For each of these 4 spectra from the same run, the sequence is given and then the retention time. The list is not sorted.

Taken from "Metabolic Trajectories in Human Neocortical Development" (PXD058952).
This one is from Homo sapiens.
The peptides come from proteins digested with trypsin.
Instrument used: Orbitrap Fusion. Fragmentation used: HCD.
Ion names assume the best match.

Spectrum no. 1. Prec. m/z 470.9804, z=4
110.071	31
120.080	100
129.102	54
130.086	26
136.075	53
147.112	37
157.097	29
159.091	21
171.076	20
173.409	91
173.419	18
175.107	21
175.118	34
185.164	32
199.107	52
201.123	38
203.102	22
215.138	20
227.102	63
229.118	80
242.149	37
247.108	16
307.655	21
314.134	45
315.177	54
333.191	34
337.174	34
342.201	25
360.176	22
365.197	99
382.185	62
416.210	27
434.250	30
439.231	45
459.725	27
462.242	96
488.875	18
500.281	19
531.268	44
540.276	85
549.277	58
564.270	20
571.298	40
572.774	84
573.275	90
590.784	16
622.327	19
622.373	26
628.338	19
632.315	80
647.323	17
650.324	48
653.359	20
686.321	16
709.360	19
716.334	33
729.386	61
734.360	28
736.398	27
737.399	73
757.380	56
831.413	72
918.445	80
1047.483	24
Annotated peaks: {"110.071": "immonium H", "120.080": "immonium F", "129.102": "y1-H2O+", "130.086": "y1-NH3+", "136.075": "immonium Y", "147.112": "y1+", "159.091": "immonium W", "199.107": "int. PE-CO", "227.102": "int. PE", "314.134": "int. SPE", "315.177": "b3+", "333.191": "y2+", "360.176": "b7-H2O++", "382.185": "y9+++", "416.210": "y6++", "434.250": "a4+", "459.725": "y7++", "462.242": "b4+", "531.268": "b5-H2O+", "549.277": "b5+", "571.298": "y4+", "572.774": "y9++", "573.275": "y9++ 13C", "622.327": "a6+", "632.315": "b6-H2O+", "650.324": "b6+", "734.360": "y5+", "831.413": "y6+", "918.445": "y7+", "1047.483": "y8+"}
Proposed sequence: RTGFSTSPESPYTHWK
Confidence: secure
RT: 59.3 min

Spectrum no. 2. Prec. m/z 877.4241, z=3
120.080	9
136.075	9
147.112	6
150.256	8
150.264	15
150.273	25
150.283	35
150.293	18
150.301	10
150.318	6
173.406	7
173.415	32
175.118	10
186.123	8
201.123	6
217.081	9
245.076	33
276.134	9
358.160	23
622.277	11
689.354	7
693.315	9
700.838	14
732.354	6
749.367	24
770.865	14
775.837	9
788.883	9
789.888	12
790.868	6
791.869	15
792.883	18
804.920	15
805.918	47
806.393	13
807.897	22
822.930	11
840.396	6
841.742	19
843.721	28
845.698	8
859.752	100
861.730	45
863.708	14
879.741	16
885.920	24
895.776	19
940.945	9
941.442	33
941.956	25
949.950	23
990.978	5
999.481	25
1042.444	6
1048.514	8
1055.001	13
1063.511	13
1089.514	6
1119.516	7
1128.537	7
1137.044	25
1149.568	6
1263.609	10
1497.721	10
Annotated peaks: {"120.080": "immonium F", "175.118": "y1+", "217.081": "a2+", "245.076": "b2+", "358.160": "b3+", "622.277": "y6+", "693.315": "y7+", "700.838": "y13++", "732.354": "b6+", "749.367": "y14++", "792.883": "y15++", "806.393": "y8+", "885.920": "y16++", "940.945": "y17-H2O++", "941.442": "y17-NH3++", "949.950": "y17++", "990.978": "y18-NH3++", "999.481": "y18++", "1048.514": "b18++", "1055.001": "y19-NH3++", "1063.511": "y19++", "1128.537": "y20-NH3++", "1137.044": "y20++", "1149.568": "y11+", "1263.609": "y12+", "1497.721": "y14+"}
Proposed sequence: DEIFQVQWSPHNETILASSGTDR
Confidence: secure
RT: 114.6 min

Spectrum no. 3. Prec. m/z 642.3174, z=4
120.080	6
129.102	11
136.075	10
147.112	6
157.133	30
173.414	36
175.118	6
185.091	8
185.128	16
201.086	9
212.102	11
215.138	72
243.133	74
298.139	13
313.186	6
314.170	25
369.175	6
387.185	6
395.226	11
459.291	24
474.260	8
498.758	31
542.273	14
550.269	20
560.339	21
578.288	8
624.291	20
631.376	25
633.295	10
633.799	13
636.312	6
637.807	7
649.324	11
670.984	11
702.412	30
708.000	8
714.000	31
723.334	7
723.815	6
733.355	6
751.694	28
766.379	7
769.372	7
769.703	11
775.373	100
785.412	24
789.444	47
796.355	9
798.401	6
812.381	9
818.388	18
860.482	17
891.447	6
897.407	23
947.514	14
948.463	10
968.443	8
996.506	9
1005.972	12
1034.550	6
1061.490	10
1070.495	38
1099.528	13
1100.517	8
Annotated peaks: {"129.102": "y1-H2O+", "147.112": "y1+", "157.133": "int. AI-CO", "185.091": "int. PS", "185.128": "int. AI", "201.086": "int. EA", "215.138": "a2+", "243.133": "b2+", "313.186": "int. PSK", "314.170": "b3+", "395.226": "y8++", "459.291": "y4+", "474.260": "y10++", "560.339": "y5+", "631.376": "y6+", "637.807": "prec-H2O++++", "670.984": "y20+++", "702.412": "y7+", "714.000": "y21+++", "723.334": "b13++", "751.694": "y22+++", "775.373": "y23+++", "789.444": "y8+", "818.388": "y24+++", "860.482": "y9+", "947.514": "y10+", "948.463": "y19++", "968.443": "b19++", "1005.972": "y20++", "1034.550": "y11+", "1061.490": "y21-H2O++", "1070.495": "y21++"}
Proposed sequence: LEAIEDDSVKETDSSSASAATPSKK
Confidence: secure
RT: 47.1 min

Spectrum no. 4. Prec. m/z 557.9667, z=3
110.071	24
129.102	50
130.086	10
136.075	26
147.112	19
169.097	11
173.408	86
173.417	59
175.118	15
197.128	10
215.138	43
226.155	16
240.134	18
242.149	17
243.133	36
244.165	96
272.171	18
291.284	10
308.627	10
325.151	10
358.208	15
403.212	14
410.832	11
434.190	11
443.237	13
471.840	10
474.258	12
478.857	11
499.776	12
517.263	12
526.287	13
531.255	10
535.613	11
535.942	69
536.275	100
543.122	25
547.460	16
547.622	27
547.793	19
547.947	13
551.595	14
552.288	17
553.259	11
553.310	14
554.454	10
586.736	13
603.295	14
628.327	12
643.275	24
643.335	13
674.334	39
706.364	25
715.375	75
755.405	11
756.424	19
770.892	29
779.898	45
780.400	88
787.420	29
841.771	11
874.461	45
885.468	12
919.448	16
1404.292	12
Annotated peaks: {"129.102": "y1-H2O+", "130.086": "y1-NH3+", "147.112": "y1+", "215.138": "a2+", "226.155": "y2-H2O+", "243.133": "b2+", "244.165": "y2+", "443.237": "b7++", "474.258": "y4+", "499.776": "b8++", "526.287": "b9-H2O++", "552.288": "prec-NH3+++", "603.295": "y5+", "628.327": "b5+", "674.334": "y6+", "715.375": "y12++", "756.424": "b6+", "770.892": "y13-H2O++", "779.898": "y13++", "787.420": "y7+", "885.468": "b7+"}
Proposed sequence: IEEKQKELAETEPK
Confidence: secure
RT: 27.5 min